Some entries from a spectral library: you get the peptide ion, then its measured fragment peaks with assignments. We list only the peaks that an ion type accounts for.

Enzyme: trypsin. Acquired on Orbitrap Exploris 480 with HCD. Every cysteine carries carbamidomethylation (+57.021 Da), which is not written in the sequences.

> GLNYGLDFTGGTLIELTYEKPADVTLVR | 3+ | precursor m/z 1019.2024
pic 136.0746 intensité 169 (imm Y)
pic 143.1167 intensité 404 (a2)
pic 171.1117 intensité 243 (b2)
pic 175.1177 intensité 189 (y1)
pic 250.1172 intensité 348 (int(NY-CO))
pic 278.1116 intensité 254 (int(NY))
pic 285.1531 intensité 825 (b3)
pic 335.1335 intensité 206 (int(NYG))
pic 420.2219 intensité 260 (a4)
pic 448.2132 intensité 101 (b4)
pic 488.2118 intensité 132 (b5-NH3)
pic 499.7993 intensité 134 (y9++)
pic 505.2346 intensité 172 (b5)
pic 587.3854 intensité 452 (y5)
pic 601.2917 intensité 160 (b6-NH3)
pic 817.4379 intensité 122 (y14++)
pic 870.5009 intensité 999 (y8)
pic 998.5897 intensité 367 (y9)
pic 1009.5490 intensité 122 (y18++)
pic 1038.0687 intensité 761 (y19++)
pic 1080.0985 intensité 180 (y20-NH3++)
pic 1088.5903 intensité 579 (y20++)
pic 1127.6299 intensité 351 (y10)
pic 1162.1135 intensité 404 (y21++)
pic 1162.6228 intensité 710 (y21++ 13C)
pic 1211.1198 intensité 112 (y22-NH3++)
pic 1219.6355 intensité 726 (y22++)
pic 1267.6547 intensité 106 (y23-NH3++)
pic 1276.1718 intensité 175 (y23++)
pic 1290.6937 intensité 359 (y11)
pic 1386.2462 intensité 119 (y25++)
pic 1391.7480 intensité 441 (y12)
pic 1504.8376 intensité 244 (y13)
pic 1633.8950 intensité 417 (y14)
pic 1746.9385 intensité 119 (y15)
pic 1747.9508 intensité 210 (y15 13C)
Chance of being right: 99%

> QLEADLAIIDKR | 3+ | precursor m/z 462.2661
pic 152.1079 intensité 43 (y2++)
pic 157.1322 intensité 105 (int(LA-CO))
pic 175.1178 intensité 325 (y1)
pic 183.0758 intensité 45 (int(EA-H2O))
pic 185.1274 intensité 65 (int(LA))
pic 201.0855 intensité 54 (int(EA))
pic 201.1223 intensité 127 (int(DL-CO))
pic 214.1532 intensité 188 (a2)
pic 224.1371 intensité 58 (b2-H2O)
pic 225.1205 intensité 183 (b2-NH3)
pic 229.1165 intensité 94 (int(DL))
pic 243.1306 intensité 42 (int(LE))
pic 266.1639 intensité 174 (y4++)
pic 298.1021 intensité 89 (int(EAD-H2O))
pic 300.1540 intensité 117 (int(ADL))
pic 303.2110 intensité 999 (y2)
pic 316.1115 intensité 126 (int(EAD))
pic 322.7043 intensité 159 (y5++)
pic 354.1625 intensité 115 (b3-NH3)
pic 358.2222 intensité 255 (y6++)
pic 371.1879 intensité 59 (b3)
pic 401.2095 intensité 49 (y3-NH3)
pic 414.7630 intensité 195 (y7++)
pic 418.2367 intensité 364 (y3)
pic 429.1914 intensité 53 (int(LEAD))
pic 456.2561 intensité 132 (precursor-H2O+++)
pic 472.2783 intensité 235 (y8++)
pic 507.7963 intensité 196 (y9++)
pic 531.3198 intensité 792 (y4)
pic 539.2416 intensité 426 (b5-H2O)
pic 557.2491 intensité 56 (b5)
pic 563.3118 intensité 183 (y10-H2O++)
pic 572.3184 intensité 147 (y10++)
pic 644.4042 intensité 712 (y5)
pic 652.3244 intensité 312 (b6-H2O)
pic 670.3303 intensité 58 (b6)
pic 715.4373 intensité 523 (y6)
pic 723.3577 intensité 340 (b7-H2O)
pic 828.5222 intensité 69 (y7)
pic 836.4525 intensité 69 (b8-H2O)
pic 1014.5723 intensité 42 (y9)
Chance of being right: 99%

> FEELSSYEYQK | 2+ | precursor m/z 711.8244
pic 120.0796 intensité 965 (imm F)
pic 129.1001 intensité 205 (y1-H2O)
pic 130.0852 intensité 107 (y1-NH3)
pic 136.0739 intensité 142 (imm Y)
pic 147.1109 intensité 201 (y1)
pic 215.1358 intensité 207 (int(EL-CO))
pic 243.1300 intensité 93 (int(EL))
pic 249.1212 intensité 999 (a2)
pic 257.1566 intensité 89 (y2-H2O)
pic 259.0869 intensité 123 (int(EE))
pic 275.1683 intensité 82 (y2)
pic 277.1158 intensité 852 (b2)
pic 406.1557 intensité 528 (b3)
pic 438.2309 intensité 253 (y3)
pic 467.1699 intensité 83 (int(SSYE))
pic 567.2701 intensité 114 (y4)
pic 730.3275 intensité 148 (y5)
pic 817.3610 intensité 304 (y6)
pic 904.3925 intensité 802 (y7)
pic 1017.4769 intensité 314 (y8)
pic 1128.5035 intensité 103 (y9-H2O)
pic 1146.5206 intensité 483 (y9)
Chance of being right: 99%